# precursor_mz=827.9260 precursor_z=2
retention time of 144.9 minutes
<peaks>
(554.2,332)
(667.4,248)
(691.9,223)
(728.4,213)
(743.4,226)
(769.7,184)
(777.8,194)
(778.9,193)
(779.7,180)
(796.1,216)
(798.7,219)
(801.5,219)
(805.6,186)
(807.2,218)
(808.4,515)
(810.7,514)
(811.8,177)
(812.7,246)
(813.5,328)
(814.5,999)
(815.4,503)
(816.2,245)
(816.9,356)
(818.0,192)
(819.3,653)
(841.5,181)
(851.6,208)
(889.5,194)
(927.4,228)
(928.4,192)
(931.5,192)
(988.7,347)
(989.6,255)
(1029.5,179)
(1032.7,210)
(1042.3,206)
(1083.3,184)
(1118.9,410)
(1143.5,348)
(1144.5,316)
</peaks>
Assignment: IVDALDTLFIM[Oxidation]EMK - low; or IVDALDTLFIMEM[Oxidation]K - very low
Same sequence; the site is what is uncertain.
Fragment assignments for the leading candidate:
| m/z | ion |
|---|---|
| 814.5 | y6 |
| 819.3 | p-H2O²⁺ |
| 815.4 | y6 isotope |
| 1143.5 | y9 |
| 988.7 | b9 |
| 554.2 | y4 |
| 1144.5 | y9 isotope |
| 989.6 | b9 isotope |
| 667.4 | y5 |
| 927.4 | y7 |
| 728.4 | b7 |
| 841.5 | b8 |

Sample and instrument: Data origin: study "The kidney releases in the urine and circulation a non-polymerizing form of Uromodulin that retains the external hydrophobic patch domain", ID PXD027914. The sample material stems from Homo sapiens. Experimental condition: method: Orbitrap Fusion Lumos, trypsin digest, CID. Digestion of the proteins employed trypsin. Frag. method: CID. Fragment masses are of low resolution, good to about 0.5 m/z.